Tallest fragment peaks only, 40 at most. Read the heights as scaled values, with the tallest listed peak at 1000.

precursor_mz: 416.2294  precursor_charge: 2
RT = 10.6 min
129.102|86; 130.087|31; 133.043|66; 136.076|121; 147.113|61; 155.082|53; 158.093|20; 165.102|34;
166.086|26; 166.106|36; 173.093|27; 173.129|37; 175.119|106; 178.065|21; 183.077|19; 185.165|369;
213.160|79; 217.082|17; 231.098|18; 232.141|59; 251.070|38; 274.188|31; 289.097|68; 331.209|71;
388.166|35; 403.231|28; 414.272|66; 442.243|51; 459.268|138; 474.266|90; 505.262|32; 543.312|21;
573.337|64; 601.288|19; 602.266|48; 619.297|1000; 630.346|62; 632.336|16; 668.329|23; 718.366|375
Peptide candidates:
  IVC(+57.02)QVGR (confidence 99%)
Modifications: carbamidomethylation on C3
Molecular formula: C34H62N12O10S
Share of listed intensity explained: 70%
Cleavages seen: 6 of 6
From protein: Integrin alpha-V (ITGAV, P06756)
Organism: Homo sapiens
Residues whose order the peaks leave open: none
Ion assignments: immonium C(cam) (133.043), y(1)-NH3 (158.093), y(1) (175.119), a(2) (185.165), b(2) (213.160), y(2) (232.141), int. C(+57.02)Q (289.097), y(3) (331.209), int. VC(+57.02)Q (388.166), y(4)-NH3 (442.243), y(4) (459.268), y(5)-NH3 (602.266), y(5) (619.297), y(6) (718.366)

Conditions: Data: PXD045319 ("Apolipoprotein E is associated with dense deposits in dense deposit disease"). This one is from Homo sapiens. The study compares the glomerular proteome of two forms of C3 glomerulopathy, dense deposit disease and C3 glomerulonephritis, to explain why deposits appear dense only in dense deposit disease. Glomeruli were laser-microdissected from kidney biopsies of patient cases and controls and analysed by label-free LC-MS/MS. Experimental condition: material: laser-microdissected glomeruli (FFPE kidney biopsy). The protein sample was treated with trypsin for digestion.